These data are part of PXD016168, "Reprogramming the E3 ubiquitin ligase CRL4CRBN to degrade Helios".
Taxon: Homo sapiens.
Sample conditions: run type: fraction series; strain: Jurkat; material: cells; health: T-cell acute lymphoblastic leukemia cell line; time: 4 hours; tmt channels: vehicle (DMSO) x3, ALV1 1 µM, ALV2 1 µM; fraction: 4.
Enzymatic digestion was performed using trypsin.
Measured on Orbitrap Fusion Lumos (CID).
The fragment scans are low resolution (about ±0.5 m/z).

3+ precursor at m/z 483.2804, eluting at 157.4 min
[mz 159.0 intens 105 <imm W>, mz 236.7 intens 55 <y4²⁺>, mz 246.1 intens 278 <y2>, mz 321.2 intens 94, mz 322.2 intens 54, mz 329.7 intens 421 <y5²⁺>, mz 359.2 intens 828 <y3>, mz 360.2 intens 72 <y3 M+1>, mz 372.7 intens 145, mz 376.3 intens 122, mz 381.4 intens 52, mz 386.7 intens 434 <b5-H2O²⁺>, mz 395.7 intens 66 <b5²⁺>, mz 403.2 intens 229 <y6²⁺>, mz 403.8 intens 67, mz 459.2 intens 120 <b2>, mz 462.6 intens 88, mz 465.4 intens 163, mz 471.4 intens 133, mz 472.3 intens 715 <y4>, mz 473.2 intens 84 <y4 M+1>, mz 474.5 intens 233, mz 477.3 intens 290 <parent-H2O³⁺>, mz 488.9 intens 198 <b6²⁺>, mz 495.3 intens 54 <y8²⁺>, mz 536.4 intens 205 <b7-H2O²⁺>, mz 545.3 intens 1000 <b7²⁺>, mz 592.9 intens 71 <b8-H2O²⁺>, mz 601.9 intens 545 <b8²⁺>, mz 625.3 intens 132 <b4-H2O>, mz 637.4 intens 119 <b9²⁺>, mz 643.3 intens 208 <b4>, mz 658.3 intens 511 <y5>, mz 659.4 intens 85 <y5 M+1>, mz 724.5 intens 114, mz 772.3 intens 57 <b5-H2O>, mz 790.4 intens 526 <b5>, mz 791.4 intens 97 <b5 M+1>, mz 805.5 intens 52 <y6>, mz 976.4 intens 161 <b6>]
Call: (tmt)-QTPSFWILAR (confidence 99%)
Chemical formula: C66[13C]4H107N16[15N]O16; Calculated monoisotopic mass: 1446.8186 Da; Intensity explained: 86%; Backbone bonds with an ion: 7 of 9; From protein: NEDD8-activating enzyme E1 regulatory subunit (NAE1, Q13564); Organism: Homo sapiens; Order not fixed by the main ion series: Q1-T2, P3-S4